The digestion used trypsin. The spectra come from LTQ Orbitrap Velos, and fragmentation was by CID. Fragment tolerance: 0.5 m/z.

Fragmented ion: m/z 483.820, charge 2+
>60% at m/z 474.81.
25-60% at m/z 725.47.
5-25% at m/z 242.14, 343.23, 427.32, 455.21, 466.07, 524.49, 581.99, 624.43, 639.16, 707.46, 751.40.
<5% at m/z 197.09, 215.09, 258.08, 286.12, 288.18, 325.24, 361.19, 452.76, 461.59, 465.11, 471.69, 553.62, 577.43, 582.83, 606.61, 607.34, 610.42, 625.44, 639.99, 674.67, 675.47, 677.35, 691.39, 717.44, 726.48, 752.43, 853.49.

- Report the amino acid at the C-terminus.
  Residue: lysine (K).

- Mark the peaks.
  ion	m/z
y6	624.43
y7	725.47
y8	853.49
y8^2	427.32
b2	242.14
b3	343.23
b6	610.42
y6-NH3	607.34
b3-H2O	325.24
p-H2O^2	474.81
y6 M+1	625.44
y7 M+1	726.48

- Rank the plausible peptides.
  IKTPIGPLK - 99%

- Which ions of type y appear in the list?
  y6, y7 and y8.